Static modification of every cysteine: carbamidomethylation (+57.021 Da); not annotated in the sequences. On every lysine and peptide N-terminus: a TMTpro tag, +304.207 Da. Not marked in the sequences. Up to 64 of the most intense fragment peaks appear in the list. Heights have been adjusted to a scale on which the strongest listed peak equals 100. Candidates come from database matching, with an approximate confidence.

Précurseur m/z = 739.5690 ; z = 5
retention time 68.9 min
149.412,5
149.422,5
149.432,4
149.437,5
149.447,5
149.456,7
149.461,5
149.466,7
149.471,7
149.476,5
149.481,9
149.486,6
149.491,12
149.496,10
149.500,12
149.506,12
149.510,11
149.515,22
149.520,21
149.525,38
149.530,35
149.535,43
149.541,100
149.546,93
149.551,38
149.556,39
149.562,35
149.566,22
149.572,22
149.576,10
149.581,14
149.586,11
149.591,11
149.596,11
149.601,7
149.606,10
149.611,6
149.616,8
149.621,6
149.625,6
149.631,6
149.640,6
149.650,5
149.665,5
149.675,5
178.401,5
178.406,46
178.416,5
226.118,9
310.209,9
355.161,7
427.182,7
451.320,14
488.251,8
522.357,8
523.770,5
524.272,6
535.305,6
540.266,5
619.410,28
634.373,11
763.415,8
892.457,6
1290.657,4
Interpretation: TEVEETAGSVPAEELVEMDAEPQEAEPAK [good]
Modifications: only the fixed ones
Chemical formula: C145[13C]14H255N33[15N]4O60S
Mass error: -0.7 ppm
Explained intensity: 9%
Observed mass: 3692.809 Da
Residues whose order the peaks leave open: T1-E2, T6-E26
Labelled peaks: 619.410 -> y3 | 451.320 -> y1 | 634.373 -> b3 | 310.209 -> y3²⁺ | 763.415 -> b4 | 522.357 -> y2 | 535.305 -> b2 | 892.457 -> b5

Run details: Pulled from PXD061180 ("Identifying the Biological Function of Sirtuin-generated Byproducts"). The sample material stems from Homo sapiens. The protein sample was treated with trypsin for digestion. Acquisition: HCD on Orbitrap Fusion Lumos.